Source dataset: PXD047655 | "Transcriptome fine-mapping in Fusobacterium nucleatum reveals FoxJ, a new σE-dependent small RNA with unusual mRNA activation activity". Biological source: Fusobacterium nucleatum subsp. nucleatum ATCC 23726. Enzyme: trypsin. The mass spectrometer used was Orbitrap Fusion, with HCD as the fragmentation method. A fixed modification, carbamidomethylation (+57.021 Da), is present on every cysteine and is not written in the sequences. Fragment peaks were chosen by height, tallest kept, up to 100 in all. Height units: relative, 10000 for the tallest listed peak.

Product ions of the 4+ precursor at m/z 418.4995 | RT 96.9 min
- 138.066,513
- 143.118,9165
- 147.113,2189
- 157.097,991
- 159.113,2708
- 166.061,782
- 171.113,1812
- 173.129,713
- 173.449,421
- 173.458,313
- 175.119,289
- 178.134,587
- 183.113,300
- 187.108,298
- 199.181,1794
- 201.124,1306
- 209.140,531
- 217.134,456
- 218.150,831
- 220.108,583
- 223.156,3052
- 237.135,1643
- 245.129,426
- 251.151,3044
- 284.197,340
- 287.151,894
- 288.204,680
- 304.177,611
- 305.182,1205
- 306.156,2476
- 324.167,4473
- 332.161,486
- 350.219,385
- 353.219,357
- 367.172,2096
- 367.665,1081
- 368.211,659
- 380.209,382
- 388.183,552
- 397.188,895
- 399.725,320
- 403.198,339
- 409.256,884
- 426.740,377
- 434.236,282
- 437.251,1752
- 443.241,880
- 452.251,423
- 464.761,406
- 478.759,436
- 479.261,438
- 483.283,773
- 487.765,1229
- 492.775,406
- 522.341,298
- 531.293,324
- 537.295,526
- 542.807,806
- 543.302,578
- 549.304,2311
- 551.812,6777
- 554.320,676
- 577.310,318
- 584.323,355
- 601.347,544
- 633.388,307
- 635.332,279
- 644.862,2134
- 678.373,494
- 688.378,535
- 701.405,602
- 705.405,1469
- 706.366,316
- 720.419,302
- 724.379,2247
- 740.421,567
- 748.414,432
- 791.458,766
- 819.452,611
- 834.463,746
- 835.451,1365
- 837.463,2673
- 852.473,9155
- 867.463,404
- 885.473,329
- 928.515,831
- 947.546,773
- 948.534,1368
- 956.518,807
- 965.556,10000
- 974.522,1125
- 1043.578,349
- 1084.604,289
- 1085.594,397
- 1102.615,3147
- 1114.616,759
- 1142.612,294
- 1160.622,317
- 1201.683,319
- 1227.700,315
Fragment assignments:
- 143.118: int GL-CO
- 147.113: y1+
- 157.097: b2+
- 159.113: int SV-CO
- 171.113: int GL
- 187.108: int SV
- 201.124: y2-NH3+
- 209.140: int VH-CO
- 217.134: int PF-CO
- 218.150: y2+
- 223.156: int HL-CO
- 237.135: int VH
- 245.129: int PF
- 251.151: int HL
- 284.197: int GLI
- 304.177: int FR
- 305.182: y3+
- 306.156: int SVH-H2O
- 324.167: int SVH
- 332.161: int PFS
- 350.219: int VHL
- 368.211: y9+++
- 403.198: int PFSA
- 426.740: y7++
- 434.236: y4-H2O+
- 437.251: int ISVH
- 452.251: y4+
- 483.283: y8++
- 531.293: y5-H2O+
- 542.807: y9-H2O++
- 543.302: y9-NH3++
- 549.304: y5+
- 551.812: y9++
- 554.320: int HLFR
- 601.347: y10++
- 644.862: y11++
- 688.378: y6-NH3+
- 701.405: y12++
- 705.405: y6+
- 834.463: y7-H2O+
- 835.451: y7-NH3+
- 852.473: y7+
- 947.546: y8-H2O+
- 948.534: y8-NH3+
- 965.556: y8+
- 1084.604: y9-H2O+
- 1085.594: y9-NH3+
- 1102.615: y9+
- 1201.683: y10+
Candidate sequences:
1. VGLISVHLFRPFSAK - 0.99
Calculated mass: 1669.9668 Da
Mass error: +1.3 ppm
Bonds covered: 13 of 14